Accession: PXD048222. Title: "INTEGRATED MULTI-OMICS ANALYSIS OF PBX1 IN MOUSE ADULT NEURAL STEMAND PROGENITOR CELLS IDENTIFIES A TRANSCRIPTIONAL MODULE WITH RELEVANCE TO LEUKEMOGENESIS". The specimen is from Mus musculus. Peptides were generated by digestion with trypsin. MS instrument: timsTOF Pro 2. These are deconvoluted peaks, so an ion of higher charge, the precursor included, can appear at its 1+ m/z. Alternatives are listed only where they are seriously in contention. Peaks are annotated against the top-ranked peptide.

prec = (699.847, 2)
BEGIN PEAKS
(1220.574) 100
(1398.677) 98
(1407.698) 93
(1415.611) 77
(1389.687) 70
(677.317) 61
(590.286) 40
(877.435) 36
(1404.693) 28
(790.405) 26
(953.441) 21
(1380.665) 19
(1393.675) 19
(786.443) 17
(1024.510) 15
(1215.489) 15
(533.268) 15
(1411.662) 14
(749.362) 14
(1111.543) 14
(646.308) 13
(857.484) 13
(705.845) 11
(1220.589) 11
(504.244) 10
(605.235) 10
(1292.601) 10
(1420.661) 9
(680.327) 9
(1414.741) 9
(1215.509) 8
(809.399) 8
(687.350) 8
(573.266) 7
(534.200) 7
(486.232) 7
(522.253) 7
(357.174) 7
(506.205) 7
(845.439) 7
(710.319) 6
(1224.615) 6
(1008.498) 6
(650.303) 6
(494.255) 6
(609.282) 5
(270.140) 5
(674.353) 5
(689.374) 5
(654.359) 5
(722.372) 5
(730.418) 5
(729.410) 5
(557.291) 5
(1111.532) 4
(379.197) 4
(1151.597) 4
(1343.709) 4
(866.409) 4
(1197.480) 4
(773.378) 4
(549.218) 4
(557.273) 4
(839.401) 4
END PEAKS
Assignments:
533.268: y5+
590.286: y6+ +G
677.317: y7+ +S
790.405: y8+ +L
877.435: y9+ +S
1024.510: y10+ +F
1111.543: y11+ +S
1224.615: y12+ +L
522.253: b5+
609.282: b6+ +S
722.372: b7+ +L
809.399: b8+ +S
866.409: b9+ +G
953.441: b10+ +S
573.266: y6-NH3+
773.378: y8-NH3+
270.140: b3-H2O+
357.174: b4-H2O+
504.244: b5-H2O+
494.255: a5+
1398.677: parent+
Sequence: SSLSFSLSGSPSSR (firm, 99%)
Chemical formula: C58H95N17O23; Theoretical neutral mass: 1397.6787 Da; Backbone bonds with an ion: 9 of 13; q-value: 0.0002; From protein: Unconventional myosin-XVIIIa (Myo18a, A0A4Y5WWJ7); Protein positions: 2109-2122; Neutral mass: 1397.679 Da; Residues whose order the peaks leave open: P11-R14